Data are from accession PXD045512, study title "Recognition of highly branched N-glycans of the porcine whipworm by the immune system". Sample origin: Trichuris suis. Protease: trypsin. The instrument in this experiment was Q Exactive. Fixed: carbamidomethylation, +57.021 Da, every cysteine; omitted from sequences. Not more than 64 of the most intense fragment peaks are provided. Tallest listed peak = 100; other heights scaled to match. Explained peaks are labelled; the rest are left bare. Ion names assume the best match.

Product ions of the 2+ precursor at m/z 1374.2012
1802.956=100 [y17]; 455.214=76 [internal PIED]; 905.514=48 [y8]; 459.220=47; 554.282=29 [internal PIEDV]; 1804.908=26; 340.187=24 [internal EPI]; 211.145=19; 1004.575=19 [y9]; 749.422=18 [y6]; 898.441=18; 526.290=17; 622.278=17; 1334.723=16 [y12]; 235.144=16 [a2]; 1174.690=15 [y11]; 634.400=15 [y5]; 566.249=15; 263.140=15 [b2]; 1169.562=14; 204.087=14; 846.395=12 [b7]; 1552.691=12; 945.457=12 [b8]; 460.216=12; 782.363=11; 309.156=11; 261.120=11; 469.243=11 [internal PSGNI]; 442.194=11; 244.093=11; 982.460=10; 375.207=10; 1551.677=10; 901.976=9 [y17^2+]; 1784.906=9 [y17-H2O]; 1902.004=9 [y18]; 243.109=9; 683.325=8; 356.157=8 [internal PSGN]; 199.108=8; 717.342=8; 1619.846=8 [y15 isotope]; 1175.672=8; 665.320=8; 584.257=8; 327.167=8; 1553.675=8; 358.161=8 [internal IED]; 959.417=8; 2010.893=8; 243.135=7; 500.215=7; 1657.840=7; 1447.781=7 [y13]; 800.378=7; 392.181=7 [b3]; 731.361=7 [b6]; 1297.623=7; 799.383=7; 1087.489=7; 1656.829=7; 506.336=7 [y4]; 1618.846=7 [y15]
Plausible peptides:
* YVEPIEDVPSGNICGLVGVDQFLVK (firm, 99%)
Modifications: only the fixed ones
Precursor mass error: -0.3 ppm
Matched intensity: 54%
Cleavages seen: 14 of 24
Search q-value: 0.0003
Protein: Tr-type G domain-containing protein (M513_12817, A0A085NTN8)
Stretches of unproven order: Y1-V2, P4-E6, P9-S10, G11-N12, G15-L16, G18-V19, F22-K25